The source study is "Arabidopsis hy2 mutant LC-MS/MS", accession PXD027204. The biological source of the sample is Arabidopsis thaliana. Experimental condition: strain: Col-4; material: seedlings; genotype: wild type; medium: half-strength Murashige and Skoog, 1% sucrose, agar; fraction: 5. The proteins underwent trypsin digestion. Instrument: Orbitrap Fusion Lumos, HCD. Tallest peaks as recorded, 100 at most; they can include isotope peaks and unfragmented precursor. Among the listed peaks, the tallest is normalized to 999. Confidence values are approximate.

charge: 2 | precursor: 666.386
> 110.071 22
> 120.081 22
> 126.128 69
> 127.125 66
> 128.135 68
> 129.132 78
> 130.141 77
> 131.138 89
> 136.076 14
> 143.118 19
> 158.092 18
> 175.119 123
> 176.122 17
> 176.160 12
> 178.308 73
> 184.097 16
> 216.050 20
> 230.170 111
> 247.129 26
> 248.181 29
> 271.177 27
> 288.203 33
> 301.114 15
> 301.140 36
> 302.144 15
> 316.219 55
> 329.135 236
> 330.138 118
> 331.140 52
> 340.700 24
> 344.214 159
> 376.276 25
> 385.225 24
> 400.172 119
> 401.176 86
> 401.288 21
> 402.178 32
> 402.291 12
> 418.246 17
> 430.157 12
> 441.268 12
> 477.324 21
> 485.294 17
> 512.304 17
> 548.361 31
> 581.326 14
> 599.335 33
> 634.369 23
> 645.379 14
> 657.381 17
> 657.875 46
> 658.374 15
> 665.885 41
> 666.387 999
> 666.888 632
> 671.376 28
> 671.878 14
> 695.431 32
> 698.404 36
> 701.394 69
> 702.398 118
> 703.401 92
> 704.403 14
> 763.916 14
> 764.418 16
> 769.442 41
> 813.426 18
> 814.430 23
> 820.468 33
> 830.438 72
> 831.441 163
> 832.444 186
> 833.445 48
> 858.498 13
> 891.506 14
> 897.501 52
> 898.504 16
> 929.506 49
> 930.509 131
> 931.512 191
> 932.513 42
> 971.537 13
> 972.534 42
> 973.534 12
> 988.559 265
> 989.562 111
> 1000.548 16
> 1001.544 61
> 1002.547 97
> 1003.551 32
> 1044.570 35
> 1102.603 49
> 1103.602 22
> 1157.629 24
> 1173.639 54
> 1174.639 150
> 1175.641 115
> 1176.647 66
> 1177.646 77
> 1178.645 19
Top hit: [TMT6plex]-NPASVAQFLR (secure)
Formula: C57[13C]4H99N16[15N]O16
Cleavages seen: 9 of 9
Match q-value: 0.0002
Order not shown by the fragments: none
Fragment assignments:
- 175.119: y1
- 288.203: y2
- 634.369: y5
- 820.468: y7
- 891.506: y8
- 988.559: y9
- 344.214: b1
- 441.268: b2
- 512.304: b3
- 599.335: b4
- 698.404: b5
- 769.442: b6
- 897.501: b7
- 1044.570: b8
- 158.092: y1-NH3
- 271.177: y2-NH3
- 418.246: y3-NH3
- 971.537: y9-NH3
- 581.326: b4-H2O
- 316.219: a1
- 657.381: precursor-H2O²⁺
- 657.875: precursor-NH3²⁺
- 666.387: precursor²⁺
- 120.081: imm. F
- 230.170: intact tag
- 126.128: tag reporter
- 127.125: tag reporter
- 128.135: tag reporter
- 129.132: tag reporter
- 130.141: tag reporter
- 131.138: tag reporter
- 176.122: y1 13C
- 658.374: precursor-NH3²⁺ 13C
- 666.888: precursor²⁺ 13C
- 898.504: b7 13C
- 989.562: y9 13C